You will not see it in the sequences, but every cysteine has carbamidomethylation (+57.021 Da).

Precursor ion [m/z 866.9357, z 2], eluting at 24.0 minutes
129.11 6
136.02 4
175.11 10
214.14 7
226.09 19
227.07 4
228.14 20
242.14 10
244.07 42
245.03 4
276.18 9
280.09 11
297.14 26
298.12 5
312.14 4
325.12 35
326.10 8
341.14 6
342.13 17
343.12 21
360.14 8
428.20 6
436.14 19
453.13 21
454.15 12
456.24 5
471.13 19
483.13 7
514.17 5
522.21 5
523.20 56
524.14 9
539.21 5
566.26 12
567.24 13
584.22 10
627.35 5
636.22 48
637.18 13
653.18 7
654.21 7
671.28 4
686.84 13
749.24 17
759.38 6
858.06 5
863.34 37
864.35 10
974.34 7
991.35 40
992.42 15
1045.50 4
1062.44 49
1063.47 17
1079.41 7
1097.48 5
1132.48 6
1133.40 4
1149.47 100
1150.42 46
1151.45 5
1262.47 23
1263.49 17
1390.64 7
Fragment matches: 175.11 (y(1)+), 276.18 (y(2)+), 436.14 (y(3)+), 523.20 (y(4)+), 636.22 (y(5)+), 749.24 (y(6)+), 863.34 (y(7)+), 991.35 (y(8)+), 1062.44 (y(9)+), 1149.47 (y(10)+), 1262.47 (y(11)+), 1390.64 (y(12)+), 244.07 (b(2)+), 343.12 (b(3)+), 471.13 (b(4)+), 584.22 (b(5)+), 671.28 (b(6)+), 1097.48 (b(10)+), 974.34 (y(8)-NH3+), 1045.50 (y(9)-NH3+), 1132.48 (y(10)-NH3+), 686.84 (y(12)-H2O++), 226.09 (b(2)-H2O+), 325.12 (b(3)-H2O+), 453.13 (b(4)-H2O+), 567.24 (b(5)-NH3+), 653.18 (b(6)-H2O+), 654.21 (b(6)-NH3+), 1079.41 (b(10)-H2O+), 566.26 (b(5)-H2O+ or y(10)-H2O++), 858.06 (precursor-H2O++), 524.14 (y(4)+ M+1), 637.18 (y(5)+ M+1), 864.35 (y(7)+ M+1), 992.42 (y(8)+ M+1), 1063.47 (y(9)+ M+1), 1133.40 (y(10)-NH3+ M+1), 1150.42 (y(10)+ M+1), 1263.49 (y(11)+ M+1)
Matches: {"ENVQLSAQNILSCTR": 0.99}
Formula: C70H121N23O26S; Bonds covered: 13 of 14; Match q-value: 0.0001; Organism: Drosophila melanogaster; Neutral mass: 1731.857 Da; Residues the ladder does not order: E1-N2

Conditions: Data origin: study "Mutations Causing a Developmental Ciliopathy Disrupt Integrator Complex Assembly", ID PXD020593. The study's record names Drosophila melanogaster and Homo sapiens. Enzyme: trypsin. The instrument in this experiment was Orbitrap Fusion. MS2 resolution: low (0.5 m/z tolerance).